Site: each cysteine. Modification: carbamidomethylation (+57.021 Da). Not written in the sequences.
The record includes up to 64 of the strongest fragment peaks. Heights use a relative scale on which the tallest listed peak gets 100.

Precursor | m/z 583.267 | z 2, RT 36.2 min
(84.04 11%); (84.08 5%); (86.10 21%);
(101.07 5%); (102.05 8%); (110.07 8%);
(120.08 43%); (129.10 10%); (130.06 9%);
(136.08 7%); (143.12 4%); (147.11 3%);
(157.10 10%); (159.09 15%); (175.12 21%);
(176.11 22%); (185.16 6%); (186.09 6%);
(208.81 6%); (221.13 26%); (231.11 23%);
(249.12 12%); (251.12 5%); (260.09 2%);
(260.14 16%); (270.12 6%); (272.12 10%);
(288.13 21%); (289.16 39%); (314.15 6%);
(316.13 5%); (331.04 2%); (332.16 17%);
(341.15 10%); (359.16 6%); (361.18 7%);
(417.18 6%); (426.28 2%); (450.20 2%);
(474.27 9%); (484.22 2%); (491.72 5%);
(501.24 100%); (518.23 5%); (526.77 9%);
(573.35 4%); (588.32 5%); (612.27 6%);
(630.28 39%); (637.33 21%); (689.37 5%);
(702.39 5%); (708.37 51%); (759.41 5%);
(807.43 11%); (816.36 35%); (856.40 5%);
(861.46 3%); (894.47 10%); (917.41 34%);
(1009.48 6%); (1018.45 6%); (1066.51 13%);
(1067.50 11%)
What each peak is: 501.24 (y5), 120.08 (immonium F), 630.28 (y6), 289.16 (y3), 816.36 (y7), 917.41 (y8), 221.13 (a2), 231.11 (b2-H2O), 175.12 (y1), 288.13 (internal-TW), 332.16 (b3-H2O), 260.14 (internal-TW-CO), 159.09 (immonium W), 249.12 (b2), 84.04 (immonium E-H2O), 102.05 (immonium E), 270.12 (internal-TW-H2O), 612.27 (y6-H2O), 417.18 (internal-TWE), 251.12 (y5^2), 316.13 (internal-WE), 450.20 (y8-H2O^2), 484.22 (y5-NH3)
Sequence: FTTWEPDGGR (confidence 99%)
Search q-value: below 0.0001
From protein: Peptidase S10, serine carboxypeptidase (RAM_42055, A0A9R0P5T1)
Location: 345-354
Taxon: Amycolatopsis mediterranei
Precursor neutral mass: 1164.519 Da
Residues the ladder does not order: F1-T2, P6-D7
Likely also present: VGDSVAYLADR (2+, m/z 583.29): 157.10 (b2), 272.12 (b3), 359.16 (b4), 361.18 (y3), 474.27 (y4), 637.33 (y5), 708.37 (y6), 807.43 (y7), 894.47 (y8), 1066.51 (y10)

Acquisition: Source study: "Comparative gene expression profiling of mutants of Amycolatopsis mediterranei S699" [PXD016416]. The sample was obtained from Amycolatopsis mediterranei S699. Experimental condition: material: cells. Proteins were cut into peptides with trypsin. Instrument used: Q Exactive.